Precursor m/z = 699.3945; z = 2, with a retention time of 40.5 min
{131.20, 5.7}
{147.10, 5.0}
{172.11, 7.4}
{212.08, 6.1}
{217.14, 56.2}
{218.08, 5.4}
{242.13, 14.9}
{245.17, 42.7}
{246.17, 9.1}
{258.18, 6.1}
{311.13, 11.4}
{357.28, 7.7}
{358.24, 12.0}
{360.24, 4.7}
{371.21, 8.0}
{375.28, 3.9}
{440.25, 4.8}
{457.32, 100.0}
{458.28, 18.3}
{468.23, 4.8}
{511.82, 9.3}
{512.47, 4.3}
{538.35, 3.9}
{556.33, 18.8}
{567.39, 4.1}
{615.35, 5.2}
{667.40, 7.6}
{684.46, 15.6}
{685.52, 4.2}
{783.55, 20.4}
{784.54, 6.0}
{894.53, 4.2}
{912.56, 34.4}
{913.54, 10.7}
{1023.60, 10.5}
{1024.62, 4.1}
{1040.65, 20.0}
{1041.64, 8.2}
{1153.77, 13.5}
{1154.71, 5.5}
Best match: MLLQEVQVPNVK, near certain
Monoisotopic mass: 1396.7748 Da
Precursor mass error: -0.3 ppm
Matched intensity: 79%
Bonds covered: 9 of 11
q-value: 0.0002
Source protein: Penicillin-binding protein transpeptidase (Ccel_0478, B8I6G8)
Location: 603-614
Measured neutral mass: 1396.774 Da
Interpreted peaks:
{131.20, 5.7} n/a
{147.10, 5.0} y1
{172.11, 7.4} n/a
{212.08, 6.1} n/a
{217.14, 56.2} a2
{218.08, 5.4} n/a
{242.13, 14.9} n/a
{245.17, 42.7} b2
{246.17, 9.1} n/a
{258.18, 6.1} n/a
{311.13, 11.4} n/a
{357.28, 7.7} n/a
{358.24, 12.0} b3
{360.24, 4.7} y3
{371.21, 8.0} n/a
{375.28, 3.9} n/a
{440.25, 4.8} y4-NH3
{457.32, 100.0} y4
{458.28, 18.3} n/a
{468.23, 4.8} b4-H2O
{511.82, 9.3} y9-H2O++
{512.47, 4.3} n/a
{538.35, 3.9} y5-H2O
{556.33, 18.8} y5
{567.39, 4.1} n/a
{615.35, 5.2} b5
{667.40, 7.6} y6-NH3
{684.46, 15.6} y6
{685.52, 4.2} y6 iso1
{783.55, 20.4} y7
{784.54, 6.0} y7 iso1
{894.53, 4.2} y8-H2O
{912.56, 34.4} y8
{913.54, 10.7} y8 iso1
{1023.60, 10.5} y9-NH3
{1024.62, 4.1} y9-NH3 iso1
{1040.65, 20.0} y9
{1041.64, 8.2} y9 iso1
{1153.77, 13.5} y10
{1154.71, 5.5} y10 iso1

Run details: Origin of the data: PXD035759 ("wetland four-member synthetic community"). Sample conditions: organism: Ruminiclostridium cellulolyticum + Desulfovibrio vulgaris + Methanospirillum hungatei + Methanosaeta concilii; strain: H10 + Hildenborough + JF-1 + GP6; material: cells (quad-culture cell pellet); medium: modified VM medium with 10 g/L cellulose. Proteolysis: trypsin. The peptide ions were fragmented by HCD; the mass spectrometer was LTQ Orbitrap Elite. Fragment tolerance: 0.5 m/z.